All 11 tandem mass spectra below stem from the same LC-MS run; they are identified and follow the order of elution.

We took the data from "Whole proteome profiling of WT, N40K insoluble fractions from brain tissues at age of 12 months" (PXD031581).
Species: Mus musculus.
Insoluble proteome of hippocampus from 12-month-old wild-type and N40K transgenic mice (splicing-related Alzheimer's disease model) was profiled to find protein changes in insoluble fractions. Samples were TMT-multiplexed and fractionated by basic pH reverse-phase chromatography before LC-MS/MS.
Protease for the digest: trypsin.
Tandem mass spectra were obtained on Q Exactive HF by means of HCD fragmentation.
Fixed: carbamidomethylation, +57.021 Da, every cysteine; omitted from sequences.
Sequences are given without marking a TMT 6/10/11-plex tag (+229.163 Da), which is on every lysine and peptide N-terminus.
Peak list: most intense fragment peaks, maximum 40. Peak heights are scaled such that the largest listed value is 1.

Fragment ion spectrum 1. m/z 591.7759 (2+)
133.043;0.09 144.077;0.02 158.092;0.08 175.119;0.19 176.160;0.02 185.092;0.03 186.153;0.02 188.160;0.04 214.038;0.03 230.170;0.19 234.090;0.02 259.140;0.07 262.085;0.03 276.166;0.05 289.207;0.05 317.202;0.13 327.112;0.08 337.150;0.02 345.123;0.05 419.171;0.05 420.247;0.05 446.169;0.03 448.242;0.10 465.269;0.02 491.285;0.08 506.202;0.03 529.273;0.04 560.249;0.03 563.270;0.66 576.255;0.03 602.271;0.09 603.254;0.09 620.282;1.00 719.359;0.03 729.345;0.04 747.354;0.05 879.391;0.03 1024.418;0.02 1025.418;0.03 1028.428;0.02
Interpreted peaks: 175.119: y1 +R, 276.166: y2 +T, 620.282: y5 +PSC, 317.202: b1 +S, 448.242: b2 +M, 563.270: b3 +D, 747.354: b5 +PS, 158.092: y1-NH3, 259.140: y2-NH3, 419.171: y3-NH3, 506.202: y4-NH3, 602.271: y5-H2O, 603.254: y5-NH3, 729.345: b5-H2O, 289.207: a1, 420.247: a2, 719.359: a5, 185.092: internal PS, 234.090: internal CT-CO, 262.085: internal CT, 327.112: internal PSC-H2O, 345.123: internal PSC, 446.169: internal PSCT, 133.043: imm C(cam), 230.170: intact tag
Peptide candidates:
- SMDPSCTR (99%)
Elemental formula: C43[13C]4H80N13[15N]O17S2; Explained intensity: 87%; Stretches of unproven order: P4-S5

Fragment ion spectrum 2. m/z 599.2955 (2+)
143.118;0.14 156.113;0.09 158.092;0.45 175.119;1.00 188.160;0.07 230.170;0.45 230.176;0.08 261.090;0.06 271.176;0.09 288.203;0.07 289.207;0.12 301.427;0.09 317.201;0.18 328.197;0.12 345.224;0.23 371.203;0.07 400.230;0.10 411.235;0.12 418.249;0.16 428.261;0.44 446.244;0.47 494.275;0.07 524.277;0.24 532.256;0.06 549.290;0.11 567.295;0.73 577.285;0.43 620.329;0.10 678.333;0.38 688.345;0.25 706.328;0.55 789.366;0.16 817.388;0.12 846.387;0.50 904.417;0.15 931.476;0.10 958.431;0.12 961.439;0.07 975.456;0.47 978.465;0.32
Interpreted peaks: 175.119: y1 +R, 288.203: y2 +L, 345.224: y3 +G, 317.201: b1 +S, 446.244: b2 +E, 577.285: b3 +M, 706.328: b4 +E, 158.092: y1-NH3, 271.176: y2-NH3, 328.197: y3-NH3, 428.261: y4-CH4SO, 688.345: y6-CH4SO, 817.388: y7-CH4SO, 789.366: b5-CH4SO, 846.387: b6-CH4SO, 289.207: a1, 418.249: a2, 549.290: a3, 678.333: a4, 567.295: precursor-CH4SO(2+), 261.090: internal EM, 230.170: intact tag
Peptide candidates:
- SEMEM(ox)GLR (99%)
Elemental formula: C45[13C]4H85N12[15N]O17S2; Explained intensity: 74%; Stretches of unproven order: none

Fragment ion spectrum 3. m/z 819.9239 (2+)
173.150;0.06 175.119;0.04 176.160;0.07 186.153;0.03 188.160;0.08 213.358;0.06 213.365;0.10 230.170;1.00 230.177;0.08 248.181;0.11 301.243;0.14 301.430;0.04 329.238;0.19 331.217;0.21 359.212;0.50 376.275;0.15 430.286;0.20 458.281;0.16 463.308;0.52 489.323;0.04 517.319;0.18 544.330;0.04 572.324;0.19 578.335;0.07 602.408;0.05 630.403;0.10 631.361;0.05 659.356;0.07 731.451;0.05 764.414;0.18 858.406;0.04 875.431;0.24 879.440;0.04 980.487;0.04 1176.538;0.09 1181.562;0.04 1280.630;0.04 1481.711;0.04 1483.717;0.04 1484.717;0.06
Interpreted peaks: 376.275: y1 +K, 463.308: y2 +S, 578.335: y3 +D, 764.414: y4 +W, 879.440: y5 +D, 980.487: y6 +T, 1181.562: y8 +NS, 1280.630: y9 +V, 359.212: b1 +E, 458.281: b2 +V, 572.324: b3 +N, 659.356: b4 +S, 875.431: b6 +TD, 1176.538: b8 +WD, 858.406: b6-NH3, 331.217: a1, 430.286: a2, 544.330: a3, 631.361: a4, 230.170: intact tag
Peptide candidates:
- EVNSTDWDSK (99%)
Elemental formula: C65[13C]8H113N15[15N]2O25; Explained intensity: 71%; Stretches of unproven order: none

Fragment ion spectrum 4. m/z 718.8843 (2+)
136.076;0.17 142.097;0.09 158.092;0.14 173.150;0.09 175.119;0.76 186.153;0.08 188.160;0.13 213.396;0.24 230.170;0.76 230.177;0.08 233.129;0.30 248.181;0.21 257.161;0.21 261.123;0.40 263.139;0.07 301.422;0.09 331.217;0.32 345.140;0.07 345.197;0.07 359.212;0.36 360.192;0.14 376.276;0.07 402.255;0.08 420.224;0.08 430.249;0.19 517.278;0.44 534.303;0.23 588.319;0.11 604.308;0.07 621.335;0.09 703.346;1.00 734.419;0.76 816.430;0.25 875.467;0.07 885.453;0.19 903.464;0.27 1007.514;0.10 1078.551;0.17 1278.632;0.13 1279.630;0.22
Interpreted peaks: 175.119: y1 +R, 534.303: y4 +PYV, 621.335: y5 +S, 734.419: y6 +L, 1007.514: y9 +SAD, 1078.551: y10 +A, 359.212: b1 +E, 430.249: b2 +A, 517.278: b3 +S, 588.319: b4 +A, 703.346: b5 +D, 816.430: b6 +L, 903.464: b7 +S, 158.092: y1-NH3, 257.161: y2-NH3, 420.224: y3-NH3, 604.308: y5-NH3, 885.453: b7-H2O, 331.217: a1, 402.255: a2, 875.467: a7, 233.129: internal PY-CO, 261.123: internal PY, 263.139: internal YV, 345.140: internal ASAD, 360.192: internal PYV, 136.076: imm Y, 230.170: intact tag
Peptide candidates:
- EASADLSPYVR (99%)
Elemental formula: C60[13C]4H102N15[15N]O21; Explained intensity: 84%; Stretches of unproven order: P8-V10

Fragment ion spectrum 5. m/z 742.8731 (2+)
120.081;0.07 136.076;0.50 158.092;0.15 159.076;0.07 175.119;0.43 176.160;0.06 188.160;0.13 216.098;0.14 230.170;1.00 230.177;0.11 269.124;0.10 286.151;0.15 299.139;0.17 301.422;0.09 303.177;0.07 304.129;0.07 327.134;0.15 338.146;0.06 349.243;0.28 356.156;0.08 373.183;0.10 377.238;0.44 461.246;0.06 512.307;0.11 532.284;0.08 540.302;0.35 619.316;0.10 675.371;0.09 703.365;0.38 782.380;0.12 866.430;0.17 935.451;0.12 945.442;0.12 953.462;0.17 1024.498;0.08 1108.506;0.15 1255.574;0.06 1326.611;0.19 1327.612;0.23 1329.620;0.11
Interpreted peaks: 175.119: y1 +R, 303.177: y2 +Q, 461.246: y4 +AS, 532.284: y5 +A, 619.316: y6 +S, 782.380: y7 +Y, 945.442: y8 +Y, 1108.506: y9 +Y, 377.238: b1 +F, 540.302: b2 +Y, 703.365: b3 +Y, 866.430: b4 +Y, 953.462: b5 +S, 1024.498: b6 +A, 158.092: y1-NH3, 286.151: y2-NH3, 373.183: y3-NH3, 935.451: b5-H2O, 349.243: a1, 512.307: a2, 675.371: a3, 159.076: internal SA, 216.098: internal SQ, 299.139: internal YY-CO, 327.134: internal YY, 120.081: imm F, 136.076: imm Y, 230.170: intact tag
Peptide candidates:
- FYYYSAASQR (99%)
Elemental formula: C67[13C]4H98N15[15N]O19; Explained intensity: 82%; Stretches of unproven order: A7-S8

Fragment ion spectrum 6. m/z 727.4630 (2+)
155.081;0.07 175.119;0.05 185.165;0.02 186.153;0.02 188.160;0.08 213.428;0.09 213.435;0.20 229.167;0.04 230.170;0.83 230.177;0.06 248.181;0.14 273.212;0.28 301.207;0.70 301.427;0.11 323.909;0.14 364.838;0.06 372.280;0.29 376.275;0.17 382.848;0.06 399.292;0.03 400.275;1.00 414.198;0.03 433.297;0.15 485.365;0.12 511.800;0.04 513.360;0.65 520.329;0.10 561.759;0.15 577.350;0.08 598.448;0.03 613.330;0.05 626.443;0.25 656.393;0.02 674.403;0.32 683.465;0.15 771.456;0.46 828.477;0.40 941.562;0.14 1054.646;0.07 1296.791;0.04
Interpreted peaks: 376.275: y1 +K, 433.297: y2 +G, 520.329: y3 +S, 577.350: y4 +G, 674.403: y5 +P, 771.456: y6 +P, 828.477: y7 +G, 941.562: y8 +L, 1054.646: y9 +I, 301.207: b1 +A, 400.275: b2 +V, 513.360: b3 +I, 626.443: b4 +L, 683.465: b5 +G, 656.393: y5-H2O, 273.212: a1, 372.280: a2, 485.365: a3, 598.448: a4, 155.081: internal GP, 230.170: intact tag
Peptide candidates:
- AVILGPPGSGK (99%)
Elemental formula: C61[13C]8H118N14[15N]2O17; Explained intensity: 82%; Stretches of unproven order: none

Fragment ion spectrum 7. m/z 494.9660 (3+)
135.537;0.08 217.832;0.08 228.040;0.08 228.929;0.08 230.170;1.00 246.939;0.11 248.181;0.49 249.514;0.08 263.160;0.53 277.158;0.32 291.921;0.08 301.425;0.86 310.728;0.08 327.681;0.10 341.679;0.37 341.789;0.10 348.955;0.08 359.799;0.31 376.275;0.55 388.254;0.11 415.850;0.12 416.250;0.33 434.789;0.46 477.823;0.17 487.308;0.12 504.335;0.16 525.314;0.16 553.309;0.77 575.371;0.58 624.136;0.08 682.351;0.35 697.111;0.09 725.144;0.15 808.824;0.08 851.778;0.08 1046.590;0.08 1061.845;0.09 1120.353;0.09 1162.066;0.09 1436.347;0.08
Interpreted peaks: 376.275: y1 +K, 504.335: y2 +Q, 575.371: y3 +A, 416.250: b1 +W, 553.309: b2 +H, 277.158: b2(2+), 682.351: b3 +E, 341.679: b3(2+), 487.308: y2-NH3, 388.254: a1, 525.314: a2, 230.170: intact tag
Peptide candidates:
- WHELLAQK (99%)
Elemental formula: C64[13C]8H113N15[15N]2O16; Explained intensity: 50%; Stretches of unproven order: none

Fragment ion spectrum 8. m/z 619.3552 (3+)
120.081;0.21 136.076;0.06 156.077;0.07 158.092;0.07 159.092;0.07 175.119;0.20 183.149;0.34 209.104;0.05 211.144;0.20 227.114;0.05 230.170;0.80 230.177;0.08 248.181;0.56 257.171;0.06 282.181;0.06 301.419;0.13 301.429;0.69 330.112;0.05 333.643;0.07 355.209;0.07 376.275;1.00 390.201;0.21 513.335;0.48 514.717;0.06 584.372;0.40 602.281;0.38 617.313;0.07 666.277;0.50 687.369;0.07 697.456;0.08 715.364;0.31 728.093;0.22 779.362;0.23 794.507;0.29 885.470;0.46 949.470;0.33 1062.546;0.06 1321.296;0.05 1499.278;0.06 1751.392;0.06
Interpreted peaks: 376.275: y1 +K, 513.335: y2 +H, 257.171: y2(2+), 584.372: y3 +A, 697.456: y4 +L, 794.507: y5 +P, 390.201: b1 +C, 666.277: b3 +M(ox)E, 779.362: b4 +L, 949.470: b6 +IG, 1062.546: b7 +L, 602.281: b3-CH4SO, 715.364: b4-CH4SO, 885.470: b6-CH4SO, 282.181: internal PLA, 230.170: intact tag
Peptide candidates:
- CM(ox)ELIGLPLAHK (99%)
Elemental formula: C77[13C]8H144N18[15N]2O21S2; Explained intensity: 61%; Stretches of unproven order: M2-E3, I5-G6

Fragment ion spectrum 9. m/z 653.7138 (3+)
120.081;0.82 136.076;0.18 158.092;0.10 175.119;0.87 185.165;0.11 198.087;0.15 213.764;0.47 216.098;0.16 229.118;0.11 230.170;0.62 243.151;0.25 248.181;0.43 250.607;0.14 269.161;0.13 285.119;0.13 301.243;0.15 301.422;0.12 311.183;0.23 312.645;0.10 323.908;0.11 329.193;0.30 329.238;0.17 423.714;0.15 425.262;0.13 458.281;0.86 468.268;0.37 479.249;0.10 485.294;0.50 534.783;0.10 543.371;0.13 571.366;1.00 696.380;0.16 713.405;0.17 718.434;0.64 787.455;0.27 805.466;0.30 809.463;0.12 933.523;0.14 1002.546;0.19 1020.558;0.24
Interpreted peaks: 175.119: y1 +R, 485.294: y4 +PGR, 243.151: y4(2+), 713.405: y6 +VE, 329.238: b1 +V, 458.281: b2 +E, 571.366: b3 +I, 718.434: b4 +F, 805.466: b5 +S, 933.523: b6 +Q, 1020.558: b7 +S, 158.092: y1-NH3, 468.268: y4-NH3, 696.380: y6-NH3, 809.463: y7-NH3, 787.455: b5-H2O, 1002.546: b7-H2O, 301.243: a1, 543.371: a3, 198.087: internal SQ-H2O, 216.098: internal SQ, 229.118: internal VE, 311.183: internal PGR, 120.081: imm F, 230.170: intact tag
Peptide candidates:
- VEIFSQSLLVEPGRR (99%)
Elemental formula: C85[13C]4H148N23[15N]O25; Explained intensity: 76%; Stretches of unproven order: V10-E11, P12-R14

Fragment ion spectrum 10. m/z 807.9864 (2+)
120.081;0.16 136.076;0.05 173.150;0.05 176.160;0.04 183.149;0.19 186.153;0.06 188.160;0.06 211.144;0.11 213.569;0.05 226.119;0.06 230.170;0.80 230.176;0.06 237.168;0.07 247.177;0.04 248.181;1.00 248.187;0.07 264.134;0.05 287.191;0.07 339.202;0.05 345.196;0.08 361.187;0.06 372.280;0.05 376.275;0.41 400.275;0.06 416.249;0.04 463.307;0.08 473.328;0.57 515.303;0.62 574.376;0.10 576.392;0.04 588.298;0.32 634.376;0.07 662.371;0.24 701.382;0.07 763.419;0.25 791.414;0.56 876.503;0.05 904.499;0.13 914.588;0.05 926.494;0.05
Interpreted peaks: 376.275: y1 +K, 463.307: y2 +S, 576.392: y3 +I, 914.588: y6 +PQI, 416.249: b1 +W, 588.298: b3 +GD, 701.382: b4 +L, 926.494: b6 +PQ, 230.170: intact tag
Peptide candidates:
- WGDLPQIISK (99%)
Elemental formula: C70[13C]8H125N15[15N]2O19; Explained intensity: 27%; Stretches of unproven order: G2-D3, P5-Q6

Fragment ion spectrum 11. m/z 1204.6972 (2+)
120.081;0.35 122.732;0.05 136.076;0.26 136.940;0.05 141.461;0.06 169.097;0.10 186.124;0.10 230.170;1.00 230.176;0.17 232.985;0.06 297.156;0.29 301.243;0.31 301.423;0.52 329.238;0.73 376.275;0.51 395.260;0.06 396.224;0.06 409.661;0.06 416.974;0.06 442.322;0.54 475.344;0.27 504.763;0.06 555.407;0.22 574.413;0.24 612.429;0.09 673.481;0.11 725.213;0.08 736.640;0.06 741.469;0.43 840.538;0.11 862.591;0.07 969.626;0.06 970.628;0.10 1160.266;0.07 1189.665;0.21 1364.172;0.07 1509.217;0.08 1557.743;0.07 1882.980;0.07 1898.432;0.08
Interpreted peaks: 376.275: y1 +K, 475.344: y2 +V, 574.413: y3 +V, 673.481: y4 +V, 969.626: y7 +PAQ, 329.238: b1 +V, 442.322: b2 +I, 555.407: b3 +L, 612.429: b4 +G, 741.469: b5 +E, 840.538: b6 +V, 1189.665: b9 +FSD, 301.243: a1, 169.097: internal PA, 297.156: internal PAQ, 396.224: internal PAQV, 120.081: imm F, 136.076: imm Y, 230.170: intact tag
Peptide candidates:
- VILGEVFSDYSPAQVVVK (99%)
Elemental formula: C107[13C]8H184N22[15N]2O31; Explained intensity: 75%; Stretches of unproven order: F7-D9, Y10-S11, P12-Q14